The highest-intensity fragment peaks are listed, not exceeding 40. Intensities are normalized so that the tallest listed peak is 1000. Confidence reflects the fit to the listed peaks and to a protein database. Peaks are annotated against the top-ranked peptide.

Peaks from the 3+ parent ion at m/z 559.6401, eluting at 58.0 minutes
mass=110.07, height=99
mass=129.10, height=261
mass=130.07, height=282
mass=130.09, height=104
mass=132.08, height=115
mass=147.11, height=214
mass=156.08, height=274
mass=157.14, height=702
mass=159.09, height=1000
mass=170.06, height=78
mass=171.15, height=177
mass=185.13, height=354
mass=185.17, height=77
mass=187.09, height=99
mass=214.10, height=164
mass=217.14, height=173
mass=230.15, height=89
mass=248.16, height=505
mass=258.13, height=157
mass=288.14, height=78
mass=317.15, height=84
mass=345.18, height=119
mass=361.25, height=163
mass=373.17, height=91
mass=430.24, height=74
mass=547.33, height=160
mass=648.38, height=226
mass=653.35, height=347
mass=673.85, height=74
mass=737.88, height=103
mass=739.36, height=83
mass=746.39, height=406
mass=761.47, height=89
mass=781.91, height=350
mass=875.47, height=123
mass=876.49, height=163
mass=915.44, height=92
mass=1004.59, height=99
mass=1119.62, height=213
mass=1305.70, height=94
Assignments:
147.11  y(1)+ +K
248.16  y(2)+ +T
361.25  y(3)+ +I
547.33  y(4)+ +W
648.38  y(5)+ +T
761.47  y(6)+ +I
876.49  y(7)+ +D
1004.59  y(8)+ +K
1119.62  y(9)+ +D
1305.70  y(10)+ +W
653.35  y(10)++
746.39  y(11)++ +W
781.91  y(12)++ +A
185.13  b(2)+ +LA
915.44  b(7)+
129.10  y(1)-H2O+
130.09  y(1)-NH3+
230.15  y(2)-H2O+
430.24  y(7)-NH3++
737.88  y(11)-NH3++
157.14  a(2)+
258.13  internal-AW
288.14  internal-TW
345.18  internal-WW-CO
373.17  internal-WW
159.09  immonium W
Leading candidate: LAWWDKDITWITK with an M+1 precursor
Probability correct: 0.99
Modified residues: none
Elemental formula: C82H118N18O20
Calculated mass: 1674.8770 Da
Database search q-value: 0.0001
Measured neutral mass: 1675.898 Da (M+1 peak)
Residues whose order the peaks leave open: none

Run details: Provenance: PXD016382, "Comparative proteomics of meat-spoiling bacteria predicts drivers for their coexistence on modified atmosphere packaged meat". The sample: material: bacterial cells; medium: meat simulation medium; time: exponential growth phase. Protein digestion was performed with trypsin. The mass spectrometer used was Q Exactive HF-X, with HCD as the fragmentation method.